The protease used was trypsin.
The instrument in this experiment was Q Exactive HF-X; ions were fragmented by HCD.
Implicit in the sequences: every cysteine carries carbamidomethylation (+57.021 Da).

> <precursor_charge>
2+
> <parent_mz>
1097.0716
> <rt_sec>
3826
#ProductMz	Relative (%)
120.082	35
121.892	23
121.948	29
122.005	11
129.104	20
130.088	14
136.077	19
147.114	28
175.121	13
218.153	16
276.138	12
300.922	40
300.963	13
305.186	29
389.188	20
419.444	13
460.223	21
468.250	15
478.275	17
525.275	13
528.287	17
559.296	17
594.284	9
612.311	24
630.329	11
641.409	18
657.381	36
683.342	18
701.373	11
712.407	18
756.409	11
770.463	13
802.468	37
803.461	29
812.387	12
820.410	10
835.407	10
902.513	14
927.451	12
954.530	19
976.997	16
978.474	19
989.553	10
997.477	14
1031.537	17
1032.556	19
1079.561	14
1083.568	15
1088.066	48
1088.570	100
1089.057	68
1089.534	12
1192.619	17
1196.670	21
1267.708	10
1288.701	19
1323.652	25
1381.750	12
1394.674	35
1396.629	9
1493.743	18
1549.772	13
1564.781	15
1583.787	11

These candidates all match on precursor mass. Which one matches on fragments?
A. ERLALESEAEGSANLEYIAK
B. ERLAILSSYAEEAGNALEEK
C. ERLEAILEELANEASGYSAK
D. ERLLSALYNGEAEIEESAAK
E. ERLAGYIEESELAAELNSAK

Choose C, ERLEAILEELANEASGYSAK.

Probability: 0.98
Annotation: 129.10: y_1-H2O; 130.09: y_1-NH3; 136.08: imm Y; 147.11: y_1; 218.15: y_2; 305.19: y_3; 468.25: y_4; 525.28: y_5; 528.29: b_4; 612.31: y_6; 683.34: y_7; 712.41: b_6; 812.39: y_8; 954.53: b_8; 997.48: y_10; 1032.56: y_19^2; 1083.57: b_9; 1088.07: p-H2O^2; 1088.57: p-NH3^2; 1196.67: b_10; 1267.71: b_11; 1381.75: b_12